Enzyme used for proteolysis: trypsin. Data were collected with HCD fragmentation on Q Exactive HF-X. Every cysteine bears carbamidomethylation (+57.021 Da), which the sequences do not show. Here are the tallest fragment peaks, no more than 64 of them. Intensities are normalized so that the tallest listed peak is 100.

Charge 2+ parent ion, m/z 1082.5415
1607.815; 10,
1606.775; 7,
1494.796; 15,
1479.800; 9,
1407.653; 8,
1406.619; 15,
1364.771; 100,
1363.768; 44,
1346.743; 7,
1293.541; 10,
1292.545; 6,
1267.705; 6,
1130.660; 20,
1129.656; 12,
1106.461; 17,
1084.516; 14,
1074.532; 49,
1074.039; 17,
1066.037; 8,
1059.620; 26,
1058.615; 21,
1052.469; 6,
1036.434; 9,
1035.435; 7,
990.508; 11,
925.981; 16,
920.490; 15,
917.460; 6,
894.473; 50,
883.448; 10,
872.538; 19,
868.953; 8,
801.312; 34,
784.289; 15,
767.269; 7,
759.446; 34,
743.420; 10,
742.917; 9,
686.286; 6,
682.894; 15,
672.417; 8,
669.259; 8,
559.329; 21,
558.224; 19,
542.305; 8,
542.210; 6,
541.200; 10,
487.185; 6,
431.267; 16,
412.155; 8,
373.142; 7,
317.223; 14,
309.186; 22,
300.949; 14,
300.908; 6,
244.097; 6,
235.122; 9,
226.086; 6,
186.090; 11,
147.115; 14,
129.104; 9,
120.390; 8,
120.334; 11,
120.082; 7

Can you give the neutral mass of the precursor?
From (m/z − 1.00728) × 2 we get 2163.068 Da.

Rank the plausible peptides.
GQENEQDPHAWLSIQNGIK 0.99

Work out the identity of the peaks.
147.115 [y1], 317.223 [y3], 431.267 [y4], 559.329 [y5], 672.417 [y6], 759.446 [y7], 872.538 [y8], 1058.615 [y9], 1129.656 [y10], 1363.768 [y12], 186.090 [b2], 558.224 [b5], 686.286 [b6], 801.312 [b7], 1035.435 [b9], 1106.461 [b10], 1292.545 [b11], 129.104 [y1-H2O], 542.305 [y5-NH3], 1346.743 [y12-NH3], 412.155 [b4-NH3], 541.200 [b5-NH3], 669.259 [b6-NH3], 784.289 [b7-NH3], 373.142 [ENE internal], 487.185 [NEQD internal], 1036.434 [b9 iso1], 1059.620 [y9 iso1]

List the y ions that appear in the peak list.
y1, y3, y4, y5, y6, y7, y8, y9, y10 and y12.

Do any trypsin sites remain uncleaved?
Zero.